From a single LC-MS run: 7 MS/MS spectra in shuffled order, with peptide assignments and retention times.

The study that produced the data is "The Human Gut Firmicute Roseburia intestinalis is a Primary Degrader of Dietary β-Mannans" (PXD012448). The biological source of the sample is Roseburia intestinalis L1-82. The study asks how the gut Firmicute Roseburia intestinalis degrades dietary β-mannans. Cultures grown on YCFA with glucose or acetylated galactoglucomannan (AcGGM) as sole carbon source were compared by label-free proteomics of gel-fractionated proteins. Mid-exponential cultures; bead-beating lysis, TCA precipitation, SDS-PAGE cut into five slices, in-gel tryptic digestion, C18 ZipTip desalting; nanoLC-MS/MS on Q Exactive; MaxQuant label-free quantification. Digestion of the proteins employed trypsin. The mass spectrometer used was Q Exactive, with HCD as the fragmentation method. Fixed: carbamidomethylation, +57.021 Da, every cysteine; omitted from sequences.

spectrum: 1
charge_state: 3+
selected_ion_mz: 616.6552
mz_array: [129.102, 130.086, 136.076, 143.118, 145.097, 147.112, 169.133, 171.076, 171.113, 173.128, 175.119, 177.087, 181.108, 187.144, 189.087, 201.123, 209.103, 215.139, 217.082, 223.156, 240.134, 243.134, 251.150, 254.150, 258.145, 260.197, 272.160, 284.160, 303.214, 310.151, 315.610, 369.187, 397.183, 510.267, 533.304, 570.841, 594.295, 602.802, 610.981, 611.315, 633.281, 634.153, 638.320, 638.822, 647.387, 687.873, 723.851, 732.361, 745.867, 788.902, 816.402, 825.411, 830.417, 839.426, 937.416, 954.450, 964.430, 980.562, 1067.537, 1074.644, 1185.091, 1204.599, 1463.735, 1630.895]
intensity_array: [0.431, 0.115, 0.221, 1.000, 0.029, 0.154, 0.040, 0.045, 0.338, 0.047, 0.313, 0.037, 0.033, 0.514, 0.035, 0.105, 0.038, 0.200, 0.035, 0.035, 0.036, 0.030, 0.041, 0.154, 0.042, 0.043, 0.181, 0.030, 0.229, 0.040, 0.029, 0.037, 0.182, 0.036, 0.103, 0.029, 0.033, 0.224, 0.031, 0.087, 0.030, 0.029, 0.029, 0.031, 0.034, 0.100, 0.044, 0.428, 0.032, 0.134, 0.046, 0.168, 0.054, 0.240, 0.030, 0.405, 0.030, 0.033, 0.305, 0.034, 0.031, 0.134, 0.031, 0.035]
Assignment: GITISTAHIEYETEKR
Probability: 0.99
Fragment matches: imm. Y (136.076), a2 (143.118), int. ST-18 (171.076), b2 (171.113), int. IS-28 (173.128), y1 (175.119), int. AH-28 (181.108), int. IT-28 (187.144), int. ST (189.087), int. IS (201.123), int. AH (209.103), int. IT (215.139), int. HI-28 (223.156), int. EK-18 (240.134), int. IE (243.134), int. HI (251.150), b3-18 (254.150), int. EK (258.145), b3 (272.160), y2 (303.214), int. TAH (310.151), int. STAH (397.183), y4 (533.304), y9(2+) (602.802), precursor-17(3+) (610.981), y10(2+) (638.320), y10(2+) isotope (638.822), y12-17(2+) (723.851), y12(2+) (732.361), y13(2+) (788.902), y6 (825.411), y14-18(2+) (830.417), y14(2+) (839.426), y7 (954.450), y8 (1067.537), y9 (1204.599)
Retention time: 20.1 min

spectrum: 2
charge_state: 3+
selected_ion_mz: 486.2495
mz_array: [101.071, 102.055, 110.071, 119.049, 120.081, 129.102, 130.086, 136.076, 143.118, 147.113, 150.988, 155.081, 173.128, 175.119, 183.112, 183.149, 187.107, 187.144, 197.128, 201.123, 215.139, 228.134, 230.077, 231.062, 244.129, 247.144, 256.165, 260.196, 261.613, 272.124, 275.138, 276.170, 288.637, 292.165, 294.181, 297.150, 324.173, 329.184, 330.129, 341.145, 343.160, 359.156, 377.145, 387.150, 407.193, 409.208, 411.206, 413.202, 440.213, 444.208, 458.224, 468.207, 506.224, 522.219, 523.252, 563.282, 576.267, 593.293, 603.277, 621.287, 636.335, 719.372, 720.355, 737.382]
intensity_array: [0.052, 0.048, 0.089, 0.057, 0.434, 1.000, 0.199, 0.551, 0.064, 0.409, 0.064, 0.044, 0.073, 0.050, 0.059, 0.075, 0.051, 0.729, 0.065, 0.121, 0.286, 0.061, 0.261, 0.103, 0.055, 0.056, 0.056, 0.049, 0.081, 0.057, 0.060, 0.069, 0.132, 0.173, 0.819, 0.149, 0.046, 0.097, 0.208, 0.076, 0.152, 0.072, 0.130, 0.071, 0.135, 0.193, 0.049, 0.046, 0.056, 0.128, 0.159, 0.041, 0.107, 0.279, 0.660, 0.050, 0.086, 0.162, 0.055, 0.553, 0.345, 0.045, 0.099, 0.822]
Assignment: YKDDVVTINDFK
Probability: 0.99
Fragment matches: imm. F (120.081), y1-18 (129.102), y1-17 (130.086), imm. Y (136.076), y1 (147.113), int. VT-28 (173.128), int. VT-18 (183.112), int. TI-28 (187.144), int. TI-18 (197.128), int. VT (201.123), int. TI (215.139), int. IN (228.134), int. ND (230.077), int. DD (231.062), int. KD (244.129), b4(2+) (261.613), b2-17 (275.138), y2-18 (276.170), b2 (292.165), y2 (294.181), int. TIN (329.184), int. DDV (330.129), int. IND (343.160), int. KDD (359.156), int. NDF (377.145), b3 (407.193), y3 (409.208), b7(2+) (411.206), int. TIND (444.208), int. KDDV (458.224), y4-17 (506.224), b4 (522.219), y4 (523.252), a5 (593.293), b5-18 (603.277), b5 (621.287), y5 (636.335), y6-18 (719.372), b6 (720.355), y6 (737.382)
Retention time: 24.4 min

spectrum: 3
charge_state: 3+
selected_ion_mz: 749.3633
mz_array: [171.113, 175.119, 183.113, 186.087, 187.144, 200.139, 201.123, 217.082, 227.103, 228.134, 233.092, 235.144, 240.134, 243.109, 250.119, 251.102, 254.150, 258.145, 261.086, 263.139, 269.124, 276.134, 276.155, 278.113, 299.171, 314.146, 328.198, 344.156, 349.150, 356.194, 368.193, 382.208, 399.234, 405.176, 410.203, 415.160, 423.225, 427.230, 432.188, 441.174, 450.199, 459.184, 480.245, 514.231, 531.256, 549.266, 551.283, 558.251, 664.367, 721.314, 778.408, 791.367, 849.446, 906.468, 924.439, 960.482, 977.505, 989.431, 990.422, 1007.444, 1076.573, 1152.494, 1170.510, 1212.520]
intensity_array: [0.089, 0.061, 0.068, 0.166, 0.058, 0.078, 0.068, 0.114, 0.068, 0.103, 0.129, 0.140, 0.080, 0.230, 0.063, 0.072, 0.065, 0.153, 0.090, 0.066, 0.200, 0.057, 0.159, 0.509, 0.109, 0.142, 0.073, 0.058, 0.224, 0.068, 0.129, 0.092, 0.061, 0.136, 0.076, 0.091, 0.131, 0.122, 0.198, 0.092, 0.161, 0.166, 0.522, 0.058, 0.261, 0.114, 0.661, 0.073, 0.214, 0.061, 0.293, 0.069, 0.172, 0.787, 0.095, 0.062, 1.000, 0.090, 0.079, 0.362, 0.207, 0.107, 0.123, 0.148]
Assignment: YNATVGGQTDYVAGANIAGFEK
Probability: 0.99
Fragment matches: int. VA (171.113), int. TV-18 (183.113), int. NA (186.087), int. NI-28 (200.139), int. TV (201.123), int. TD (217.082), int. NI (228.134), int. YV-28 (235.144), int. GGQ (243.109), a2 (250.119), y2-18 (258.145), b2-17 (261.086), int. YV (263.139), int. AGF (276.134), y2 (276.155), b2 (278.113), int. ANI (299.171), int. AGAN (314.146), int. GGQT (344.156), b3 (349.150), int. GANI (356.194), int. AGFE (405.176), y3 (423.225), b4-18 (432.188), b4 (450.199), y4 (480.245), b5-18 (531.256), b5 (549.266), y5 (551.283), y6 (664.367), y7 (778.408), b8 (791.367), y8 (849.446), y9 (906.468), y10-17 (960.482), y10 (977.505), b10-18 (989.431), b10-17 (990.422), b10 (1007.444), y11 (1076.573), b11-18 (1152.494), b11 (1170.510)
Retention time: 36.0 min

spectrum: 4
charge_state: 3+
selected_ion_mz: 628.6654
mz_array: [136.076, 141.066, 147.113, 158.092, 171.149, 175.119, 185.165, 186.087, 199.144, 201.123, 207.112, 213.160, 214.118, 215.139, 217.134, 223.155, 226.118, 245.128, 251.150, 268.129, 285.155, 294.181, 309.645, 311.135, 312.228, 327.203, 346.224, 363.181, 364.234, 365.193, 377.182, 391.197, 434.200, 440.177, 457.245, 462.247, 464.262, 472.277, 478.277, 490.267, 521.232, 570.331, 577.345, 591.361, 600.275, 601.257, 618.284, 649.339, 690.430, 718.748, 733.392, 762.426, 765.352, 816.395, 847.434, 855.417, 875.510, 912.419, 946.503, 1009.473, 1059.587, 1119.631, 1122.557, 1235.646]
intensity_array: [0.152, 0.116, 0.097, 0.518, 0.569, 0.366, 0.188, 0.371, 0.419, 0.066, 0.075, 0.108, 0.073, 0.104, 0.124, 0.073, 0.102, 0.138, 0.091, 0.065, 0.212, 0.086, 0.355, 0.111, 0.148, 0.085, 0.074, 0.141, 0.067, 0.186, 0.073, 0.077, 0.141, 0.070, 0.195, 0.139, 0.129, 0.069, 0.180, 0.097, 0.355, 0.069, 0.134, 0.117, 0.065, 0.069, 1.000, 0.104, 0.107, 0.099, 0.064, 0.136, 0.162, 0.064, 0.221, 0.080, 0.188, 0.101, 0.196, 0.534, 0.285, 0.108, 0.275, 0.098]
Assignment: NAVGGIHILPFFPSSGDR
Probability: 0.99
Fragment matches: a2 (158.092), y1 (175.119), b2 (186.087), int. VGG (214.118), int. PF-28 (217.134), int. IH-28 (223.155), int. PF (245.128), int. IH (251.150), b3-17 (268.129), b3 (285.155), y6(2+) (309.645), int. VGGI (327.203), int. IHI (364.234), int. GGIH (365.193), y4 (434.200), y5 (521.232), y6-18 (600.275), y6-17 (601.257), y6 (618.284), b7 (649.339), b8 (762.426), y7 (765.352), b9 (875.510), y8 (912.419), y9 (1009.473), b11 (1119.631), y10 (1122.557), y11 (1235.646)
Retention time: 44.9 min

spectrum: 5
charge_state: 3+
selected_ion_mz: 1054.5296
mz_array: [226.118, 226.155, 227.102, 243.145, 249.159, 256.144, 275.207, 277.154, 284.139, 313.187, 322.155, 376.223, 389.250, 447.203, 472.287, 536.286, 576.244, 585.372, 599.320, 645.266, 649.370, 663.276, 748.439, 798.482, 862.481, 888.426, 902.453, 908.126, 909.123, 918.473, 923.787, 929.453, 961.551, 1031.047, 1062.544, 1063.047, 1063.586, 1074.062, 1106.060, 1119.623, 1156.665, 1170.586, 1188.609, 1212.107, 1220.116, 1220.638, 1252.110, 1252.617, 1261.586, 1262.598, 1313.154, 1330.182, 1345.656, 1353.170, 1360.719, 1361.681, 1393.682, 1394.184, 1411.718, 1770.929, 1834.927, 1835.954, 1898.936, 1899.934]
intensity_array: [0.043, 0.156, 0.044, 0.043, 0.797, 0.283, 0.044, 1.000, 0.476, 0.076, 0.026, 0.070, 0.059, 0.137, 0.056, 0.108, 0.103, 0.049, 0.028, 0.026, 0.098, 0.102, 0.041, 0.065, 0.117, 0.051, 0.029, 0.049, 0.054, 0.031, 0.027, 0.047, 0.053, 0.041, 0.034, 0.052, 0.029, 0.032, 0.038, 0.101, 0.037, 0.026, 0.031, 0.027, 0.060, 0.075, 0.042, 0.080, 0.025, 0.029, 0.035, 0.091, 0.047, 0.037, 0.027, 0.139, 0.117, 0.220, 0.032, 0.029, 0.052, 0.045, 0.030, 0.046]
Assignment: LYVPWYESPKPEFTGM(ox)TGTVNVLM(ox)NKK
Probability: 0.99
Fragment matches: int. PK (226.155), int. PE (227.102), int. NK (243.145), a2 (249.159), int. PW-28 (256.144), y2 (275.207), b2 (277.154), int. PW (284.139), int. SPK (313.187), b3 (376.223), y3 (389.250), int. PWY (447.203), y4-64 (472.287), y4 (536.286), int. PWYE (576.244), y5-64 (585.372), int. PKPEF (599.320), y5 (649.370), int. PWYES (663.276), y6 (748.439), y7-64 (798.482), y7 (862.481), y24(3+) (929.453), y8 (961.551), y19(2+) (1062.544), y19(2+) isotope (1063.047), y20-64(2+) (1074.062), y20(2+) (1106.060), y10 (1119.623), y11-64 (1156.665), y21(2+) (1170.586), y22-64(2+) (1220.116), y22(2+) (1252.110), y22(2+) isotope (1252.617), y13-64 (1360.719), y24-64(2+) (1361.681), y24(2+) (1393.682), y24(2+) isotope (1394.184), y17-64 (1834.927), y17 (1898.936), y17 isotope (1899.934)
Retention time: 38.3 min

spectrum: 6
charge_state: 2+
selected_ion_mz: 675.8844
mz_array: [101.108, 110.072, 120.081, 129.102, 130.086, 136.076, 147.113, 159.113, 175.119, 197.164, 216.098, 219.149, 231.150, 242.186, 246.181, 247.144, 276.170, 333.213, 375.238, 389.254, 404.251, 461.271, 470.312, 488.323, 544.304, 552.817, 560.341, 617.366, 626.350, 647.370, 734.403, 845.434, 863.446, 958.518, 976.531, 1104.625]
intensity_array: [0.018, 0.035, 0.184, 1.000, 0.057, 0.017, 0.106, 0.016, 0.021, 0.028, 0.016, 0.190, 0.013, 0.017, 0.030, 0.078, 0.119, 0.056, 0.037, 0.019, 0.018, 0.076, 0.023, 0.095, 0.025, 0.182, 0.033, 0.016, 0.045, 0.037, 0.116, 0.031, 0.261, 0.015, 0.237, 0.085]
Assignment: VFKIESSVGASVK
Probability: 0.99
Fragment matches: imm. K (101.108), imm. F (120.081), y1-18 (129.102), y1-17 (130.086), y1 (147.113), int. GAS (216.098), a2 (219.149), int. KI (242.186), y2 (246.181), b2 (247.144), int. FK (276.170), y3 (333.213), b3 (375.238), int. FKI (389.254), y4 (404.251), y5 (461.271), b4-18 (470.312), b4 (488.323), y11-17(2+) (544.304), y11(2+) (552.817), y6 (560.341), b5 (617.366), y12(2+) (626.350), y7 (647.370), y8 (734.403), y9-18 (845.434), y9 (863.446), y10-18 (958.518), y10 (976.531), y11 (1104.625)
Retention time: 20.3 min

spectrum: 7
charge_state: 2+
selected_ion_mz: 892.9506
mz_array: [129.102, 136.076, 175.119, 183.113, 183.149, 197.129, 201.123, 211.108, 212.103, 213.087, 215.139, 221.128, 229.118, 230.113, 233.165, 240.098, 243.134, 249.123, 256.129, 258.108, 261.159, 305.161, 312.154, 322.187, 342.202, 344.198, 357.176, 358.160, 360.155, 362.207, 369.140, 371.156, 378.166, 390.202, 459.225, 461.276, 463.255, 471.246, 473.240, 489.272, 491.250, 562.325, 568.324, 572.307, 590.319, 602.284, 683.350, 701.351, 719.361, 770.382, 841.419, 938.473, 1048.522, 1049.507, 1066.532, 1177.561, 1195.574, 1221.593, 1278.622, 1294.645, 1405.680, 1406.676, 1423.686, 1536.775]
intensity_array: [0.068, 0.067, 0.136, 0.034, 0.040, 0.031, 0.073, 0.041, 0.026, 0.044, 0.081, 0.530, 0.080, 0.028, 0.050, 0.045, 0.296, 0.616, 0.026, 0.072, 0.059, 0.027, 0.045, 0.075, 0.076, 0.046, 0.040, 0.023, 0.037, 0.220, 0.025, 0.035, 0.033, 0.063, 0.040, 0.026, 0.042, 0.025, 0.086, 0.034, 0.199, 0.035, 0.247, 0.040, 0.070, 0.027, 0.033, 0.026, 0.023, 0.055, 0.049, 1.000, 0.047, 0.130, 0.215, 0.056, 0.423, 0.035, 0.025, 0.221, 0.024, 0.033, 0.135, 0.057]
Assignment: TFLEVEQPASDFVFR
Probability: 0.99
Fragment matches: y1 (175.119), int. EV-28 (201.123), int. EV-18 (211.108), int. LE-28 (215.139), a2 (221.128), int. EV (229.118), int. EQ-28 (230.113), int. FL-28 (233.165), int. EQ-18 (240.098), int. LE (243.134), b2 (249.123), int. PAS (256.129), int. EQ (258.108), int. FL (261.159), y2-17 (305.161), y2 (322.187), int. LEV (342.202), b3-18 (344.198), int. VEQ (357.176), int. EVE (358.160), b3 (362.207), int. PASD (371.156), int. FLE (390.202), a4 (463.255), int. LEVE (471.246), b4-18 (473.240), int. FLEV (489.272), b4 (491.250), a5 (562.325), y4 (568.324), b5-18 (572.307), b5 (590.319), y5 (683.350), b6-18 (701.351), b6 (719.361), y6 (770.382), y7 (841.419), y8 (938.473), y9-18 (1048.522), y9-17 (1049.507), y9 (1066.532), y10-18 (1177.561), y10 (1195.574), y11 (1294.645), y12-18 (1405.680), y12-18 isotope (1406.676), y12 (1423.686), y13 (1536.775)
Retention time: 50.3 min